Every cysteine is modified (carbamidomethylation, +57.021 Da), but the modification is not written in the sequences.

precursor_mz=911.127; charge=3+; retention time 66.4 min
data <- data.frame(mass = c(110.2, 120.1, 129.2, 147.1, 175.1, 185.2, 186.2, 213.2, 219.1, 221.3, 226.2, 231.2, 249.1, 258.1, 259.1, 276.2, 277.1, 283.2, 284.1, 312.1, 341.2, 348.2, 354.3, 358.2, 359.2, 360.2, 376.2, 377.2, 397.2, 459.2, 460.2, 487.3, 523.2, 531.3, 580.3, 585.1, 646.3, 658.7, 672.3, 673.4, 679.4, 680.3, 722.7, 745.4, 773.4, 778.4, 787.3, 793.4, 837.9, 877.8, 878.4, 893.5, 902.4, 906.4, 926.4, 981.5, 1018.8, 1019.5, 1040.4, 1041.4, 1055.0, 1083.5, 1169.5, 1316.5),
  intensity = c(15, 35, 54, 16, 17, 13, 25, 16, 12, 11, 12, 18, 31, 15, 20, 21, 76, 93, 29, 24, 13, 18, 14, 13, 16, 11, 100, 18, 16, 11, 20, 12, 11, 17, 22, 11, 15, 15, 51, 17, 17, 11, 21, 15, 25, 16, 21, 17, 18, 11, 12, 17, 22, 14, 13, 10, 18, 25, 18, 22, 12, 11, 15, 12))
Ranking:
- M(ox)EVFTAPGKPTVVVDYAHTPDALEK, probability 0.99
Calculated mass: 2730.3575 Da
Explained intensity: 47%
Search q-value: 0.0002
Neutral mass: 2730.359 Da
Order taken from the database: M1-E2, T5-A6, P7-K9, P10-Y16, A17-H18, P20-D21, A22-L23
Identified fragments: 110.2 = immonium H; 120.1 = immonium F; 129.2 = y1-H2O+; 147.1 = y1+; 249.1 = a2+; 258.1 = y2-H2O+; 259.1 = b2-H2O+ or y2-NH3+; 276.2 = y2+; 277.1 = b2+; 348.2 = a3+; 358.2 = b3-H2O+; 376.2 = b3+; 377.2 = b3+ iso1; 460.2 = y4+; 523.2 = b4+; 672.3 = y6+; 673.4 = y6+ iso1; 773.4 = y7+; 878.4 = y16++; 893.5 = y8-NH3+; 902.4 = b17-H2O++; 981.5 = y9+; 1019.5 = y19++

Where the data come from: The biological source of the sample is Salmonella phage SPN3US. Sample details: material: cells; medium: M9CA medium with glucose. Proteins were proteolysed with trypsin. Data were collected on Orbitrap Fusion Lumos. Fragments were measured at unit resolution, so match them within 0.5 m/z.